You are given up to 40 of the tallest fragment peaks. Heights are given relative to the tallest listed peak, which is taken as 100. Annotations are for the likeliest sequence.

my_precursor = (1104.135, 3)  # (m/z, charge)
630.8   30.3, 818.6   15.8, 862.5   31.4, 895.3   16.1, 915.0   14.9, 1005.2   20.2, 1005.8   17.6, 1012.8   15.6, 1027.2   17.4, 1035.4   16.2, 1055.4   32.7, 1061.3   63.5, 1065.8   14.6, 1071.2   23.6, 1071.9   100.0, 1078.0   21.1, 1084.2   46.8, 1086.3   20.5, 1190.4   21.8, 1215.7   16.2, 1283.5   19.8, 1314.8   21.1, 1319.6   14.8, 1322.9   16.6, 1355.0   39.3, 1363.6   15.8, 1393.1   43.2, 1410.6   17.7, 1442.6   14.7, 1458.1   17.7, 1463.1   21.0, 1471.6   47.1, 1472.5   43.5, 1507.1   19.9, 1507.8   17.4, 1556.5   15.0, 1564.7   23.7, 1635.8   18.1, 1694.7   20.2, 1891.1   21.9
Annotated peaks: 1035.4 y9, 630.8 y11^2+, 1507.8 y13, 1564.7 y14, 1635.8 y15, 818.6 y15^2+, 1061.3 y20^2+, 1283.5 y24^2+, 1363.6 y25^2+, 1471.6 y27^2+, 1507.1 y28^2+, 1005.2 y28^3+, 1190.4 b11, 1891.1 b19, 1314.8 y25-H3PO4^2+, 1458.1 y28-H3PO4^2+, 1393.1 b27-H3PO4^2+, 1065.8 b21-H2O^2+ or y10-H3PO4, 1556.5 y30-H3PO4^2+ or y29^2+, 1071.9 p-H3PO4^3+
Best match: TPVASEC[Carbamidomethyl]TQTDGAEEVAGSC[Carbamidomethyl]PQTTTHS[Phospho]PPSK
Assignment confidence: 55%
Alternative assignments: TPVASEC[Carbamidomethyl]TQTDGAEEVAGSC[Carbamidomethyl]PQTT[Phospho]THSPPSK 5%; TPVASEC[Carbamidomethyl]TQTDGAEEVAGSC[Carbamidomethyl]PQTTT[Phospho]HSPPSK 5%; TPVASEC[Carbamidomethyl]TQTDGAEEVAGSC[Carbamidomethyl]PQTTTHSPPS[Phospho]K 5%

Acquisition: Derived from Mus musculus. Conditions of this sample: run type: fraction series; material: testis; extract: phosphopeptides, SCX-IMAC enrichment; fraction: 6. Proteolytic enzyme: trypsin. Setup: LTQ Orbitrap, CID. Fragments were measured at unit resolution, so match them within 0.5 m/z.